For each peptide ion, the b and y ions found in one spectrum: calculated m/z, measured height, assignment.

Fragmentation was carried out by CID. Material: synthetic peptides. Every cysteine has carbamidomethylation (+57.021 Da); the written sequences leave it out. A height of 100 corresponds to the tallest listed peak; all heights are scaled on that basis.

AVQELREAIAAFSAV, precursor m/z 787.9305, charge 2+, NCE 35
276.1554 5 y_3
423.2238 36 y_4
428.2140 1 b_4
494.2609 13 y_5
505.7851 4 b_9++
541.2980 23 b_5
565.2980 25 y_6
574.3271 1 y_11++
576.8222 84 b_11++
638.8484 1 y_12++
650.3564 57 b_12++
678.3821 13 y_7
693.8724 42 b_13++
697.3992 3 b_6
702.8777 5 y_13++
729.3910 18 b_14++
749.4192 3 y_8
752.4119 3 y_14++
826.4418 3 b_7
897.4789 18 b_8
1010.5629 73 b_9
1034.5629 3 y_10
1081.6000 40 b_10
1152.6372 100 b_11
1299.7056 32 b_12

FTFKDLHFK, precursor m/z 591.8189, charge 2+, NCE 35
249.1234 17 b_2
294.1812 45 y_2
376.7025 2 b_6++
394.2267 6 y_6++
396.1918 3 b_3
431.2401 32 y_3
445.2320 32 b_7++
467.7609 100 y_7++
518.7662 51 b_8++
524.2867 17 b_4
544.3242 88 y_4
639.3137 56 b_5
659.3511 75 y_5
752.3978 14 b_6
787.4461 49 y_6
889.4567 68 b_7
934.5145 65 y_7
1035.5621 4 y_8
1036.5250 38 b_8

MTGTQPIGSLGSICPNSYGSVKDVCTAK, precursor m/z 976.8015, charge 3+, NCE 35
391.1646 2 b_4
479.2282 2 y_4
519.2231 5 b_5
578.2966 3 y_5
614.3055 2 y_11++
693.3236 2 y_6
729.3600 3 b_7
763.3694 10 y_14++
821.4186 2 y_7
843.3847 11 y_15++
873.4135 3 b_9
899.9268 6 y_16++
920.4870 3 y_8
943.4427 7 y_17++
1007.5190 1 y_9
1028.4955 10 y_19++
1043.5190 2 b_11
1064.5405 4 y_10
1072.0116 3 y_20++
1100.5223 28 y_21++
1118.5405 1 b_22++
1130.5510 2 b_12
1157.0643 5 y_22++
1205.5907 100 y_23++
1225.5881 4 b_24++
1227.6038 2 y_11
1269.6200 5 y_24++
1314.6359 1 y_12
1320.1438 1 y_25++
1348.6545 6 y_26++
1403.6658 1 b_14
1525.7316 2 y_14

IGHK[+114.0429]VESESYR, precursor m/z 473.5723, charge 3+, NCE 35
171.1128 3 b_2
175.1190 8 y_1
275.6584 6 b_4++
277.6321 3 y_4++
308.1717 12 b_3
321.1481 8 y_5++
325.1927 53 b_5++
338.1823 13 y_2
385.6694 9 y_6++
389.7140 100 b_6++
425.2143 67 y_3
433.2299 22 b_7++
497.7513 19 b_8++
541.2673 6 b_9++
550.3096 12 b_4
554.2569 31 y_4
556.2725 31 y_8++
622.7990 3 b_10++
624.8020 25 y_9++
641.2889 97 y_5
649.3780 21 b_5
653.3127 64 y_10++
770.3315 45 y_6
778.4206 10 b_6
865.4526 2 b_7
869.4000 2 y_7

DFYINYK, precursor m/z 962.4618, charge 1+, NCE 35
310.1761 10 y_2
424.2191 57 y_3
426.1660 51 b_3
537.3031 37 y_4
539.2500 20 b_4
653.2930 17 b_5
700.3665 35 y_5
816.3563 77 b_6
847.4349 100 y_6

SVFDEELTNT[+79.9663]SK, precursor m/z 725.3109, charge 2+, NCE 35
234.1448 2 y_2
334.1761 5 b_3
415.1588 8 y_3
449.2031 8 b_4
529.2018 19 y_4
578.2457 10 b_5
630.2495 43 y_5
632.2607 100 y_10++
681.7949 9 y_11++
707.2883 43 b_6
743.3335 23 y_6
820.3723 9 b_7
872.3761 11 y_7
921.4200 6 b_8
1001.4187 11 y_8
1035.4629 4 b_9
1116.4457 15 y_9
1216.4769 1 b_10
1263.5140 18 y_10
1303.5089 1 b_11

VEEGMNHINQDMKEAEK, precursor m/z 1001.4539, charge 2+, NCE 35
347.1925 17 y_3
358.1609 3 b_3
415.1823 1 b_4
476.2351 23 y_4
546.2228 1 b_5
604.3301 11 y_5
634.2722 4 b_11++
660.2657 4 b_6
671.8246 5 y_11++
728.8461 16 y_12++
735.3705 82 y_6
763.8400 2 b_13++
794.3663 8 y_13++
797.3246 50 b_7
822.8771 80 y_14++
828.3613 18 b_14++
850.3975 32 y_7
863.8798 34 b_15++
887.3984 74 y_15++
910.4088 73 b_8
928.4011 100 b_16++
951.9197 11 y_16++
978.4561 17 y_8
1024.4517 19 b_9
1092.4990 87 y_9
1152.5103 30 b_10
1205.5830 44 y_10
1267.5372 88 b_11
1342.6420 43 y_11
1398.5776 44 b_12
1456.6849 16 y_12
1526.6726 24 b_13
1587.7253 2 y_13
1644.7468 2 y_14
1655.7152 7 b_14
1726.7523 7 b_15
1773.7894 1 y_15
1855.7949 3 b_16

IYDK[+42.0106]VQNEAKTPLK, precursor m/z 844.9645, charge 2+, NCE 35
260.1969 5 y_2
277.1547 6 b_2
357.2496 49 y_3
392.1816 4 b_3
393.7396 1 y_7++
450.7611 3 y_8++
452.2322 5 b_7++
458.2973 45 y_4
514.7904 2 y_9++
552.2720 3 b_9++
562.2872 29 b_4
564.3246 3 y_10++
586.3923 24 y_5
616.3195 20 b_10++
649.3774 88 y_11++
657.4294 45 y_6
661.3555 28 b_5
706.8908 58 y_12++
715.3698 15 b_12++
771.9117 11 b_13++
786.4720 25 y_7
788.4225 45 y_13++
789.4141 18 b_6
900.5149 50 y_8
903.4570 6 b_7
1028.5735 100 y_9
1032.4996 21 b_8
1103.5367 29 b_9
1127.6418 67 y_10
1231.6317 23 b_10
1297.7474 18 y_11
1332.6794 82 b_11
1412.7744 24 y_12
1542.8163 18 b_13
1575.8376 1 y_13

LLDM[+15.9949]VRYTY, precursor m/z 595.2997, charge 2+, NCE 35
182.0812 8 y_1
227.1754 13 b_2
283.1288 15 y_2
342.2024 10 b_3
424.7022 1 y_6++
446.1922 10 y_3
454.2390 5 b_7++
482.2157 23 y_7++
489.2378 9 b_4
504.7628 100 b_8++
538.7577 9 y_8++
588.3062 12 b_5
602.2933 34 y_4
701.3617 17 y_5
744.4073 22 b_6
848.3971 14 y_6
907.4706 28 b_7
963.4241 89 y_7
1008.5182 43 b_8
1076.5081 5 y_8

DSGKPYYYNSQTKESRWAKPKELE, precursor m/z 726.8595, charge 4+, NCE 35
261.1445 3 y_2
388.1827 1 b_4
485.2354 1 b_5
500.7767 2 y_8++
500.9438 2 y_12+++
534.6264 1 y_13+++
578.8273 4 y_9++
588.2538 3 b_10++
606.3232 6 y_15+++
615.3348 7 y_5
622.3433 12 y_10++
635.6306 2 b_16+++
644.3376 7 y_16+++
648.2988 2 b_6
652.2831 2 b_11++
686.8646 7 y_11++
697.6570 2 b_17+++
698.6920 16 y_17+++
702.8069 3 b_12++
743.4298 2 y_6
750.9121 2 y_12++
753.0464 9 y_18+++
764.0344 3 b_19+++
796.3854 2 b_20+++
801.4359 11 y_13++
807.4009 6 y_19+++
811.3621 7 b_7
814.4669 2 y_7
831.3757 10 b_14++
839.0837 2 b_21+++
839.7518 100 y_20+++
865.4652 8 y_14++
874.8917 1 b_15++
882.4501 6 y_21+++
901.4573 5 y_22+++
908.9813 11 y_15++
919.7925 2 b_23+++
952.9423 12 b_16++
966.0027 12 y_16++
974.4254 4 b_8
1000.5462 2 y_8
1047.5343 8 y_17++
1129.0660 13 y_18++
1145.5480 1 b_19++
1210.5977 3 y_19++

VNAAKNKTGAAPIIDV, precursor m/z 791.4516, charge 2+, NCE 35
285.1557 5 b_3
346.1973 2 y_3
356.1928 6 b_4
459.2813 2 y_4
484.2878 2 b_5
556.3341 38 y_5
562.3146 8 b_12++
598.3307 6 b_6
613.8588 6 y_12++
618.8566 19 b_13++
627.3712 15 y_6
649.3774 7 y_13++
675.3986 33 b_14++
684.8959 11 y_14++
698.4083 3 y_7
726.4257 12 b_7
732.9121 100 b_15++
741.9174 25 y_15++
755.4298 12 y_8
827.4734 2 b_8
856.4775 7 y_9
955.5320 17 b_10
984.5724 6 y_10
1026.5691 50 b_11
1098.6154 15 y_11
1123.6218 5 b_12
1226.7103 3 y_12
1297.7474 2 y_13
1368.7845 2 y_14

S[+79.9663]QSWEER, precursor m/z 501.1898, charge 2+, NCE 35
175.1190 24 y_1
296.0642 47 b_2
304.1616 42 y_2
310.1454 7 y_4++
353.6614 3 y_5++
383.0963 26 b_3
417.6907 13 y_6++
433.2041 100 y_3
569.1755 18 b_4
619.2834 63 y_4
698.2181 19 b_5
706.3155 98 y_5
827.2607 23 b_6

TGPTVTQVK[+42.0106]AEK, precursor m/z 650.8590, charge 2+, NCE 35
276.1554 1 y_2
347.1925 9 y_3
357.1768 2 b_4
456.2453 13 b_5
517.2980 11 y_4
557.2930 3 b_6
571.8244 85 y_10++
600.3351 5 y_11++
616.3665 9 y_5
685.3515 1 b_7
744.4250 13 y_6
784.4199 5 b_8
845.4727 100 y_7
944.5411 12 y_8
954.5255 8 b_9
1025.5626 4 b_10
1045.5887 4 y_9
1142.6416 1 y_10
1154.6052 7 b_11